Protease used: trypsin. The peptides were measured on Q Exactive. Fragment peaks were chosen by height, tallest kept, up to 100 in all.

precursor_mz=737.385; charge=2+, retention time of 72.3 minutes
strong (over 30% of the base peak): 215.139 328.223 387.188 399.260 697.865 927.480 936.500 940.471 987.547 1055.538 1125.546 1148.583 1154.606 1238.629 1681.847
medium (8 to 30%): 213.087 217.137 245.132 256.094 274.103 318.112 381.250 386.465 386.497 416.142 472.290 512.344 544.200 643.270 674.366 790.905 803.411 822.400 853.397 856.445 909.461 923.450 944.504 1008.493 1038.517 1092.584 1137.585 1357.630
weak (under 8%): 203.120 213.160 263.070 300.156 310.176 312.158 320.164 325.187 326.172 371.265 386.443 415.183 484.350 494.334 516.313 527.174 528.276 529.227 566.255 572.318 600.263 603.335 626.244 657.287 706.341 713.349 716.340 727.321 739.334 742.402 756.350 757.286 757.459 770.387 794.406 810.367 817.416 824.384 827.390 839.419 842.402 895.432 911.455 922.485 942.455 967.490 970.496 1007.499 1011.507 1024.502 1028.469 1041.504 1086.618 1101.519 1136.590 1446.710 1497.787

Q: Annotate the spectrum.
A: b2 215.139, AID internal 300.156, y3 320.164, b3 328.223, a4 371.265, b4-H2O 381.250, b4 399.260, AIDD internal 415.183, DDNA internal 416.142, a5 484.350, b5-H2O 494.334, b5 512.344, b7 742.402, b8-NH3 839.419, b8 856.445, b9-H2O 909.461, b9 927.480, b10-NH3 1038.517, b10 1055.538, b11-H2O 1136.590, b11-NH3 1137.585, b11 1154.606

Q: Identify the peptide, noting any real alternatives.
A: TILAIDDNAQVMLG, 0.99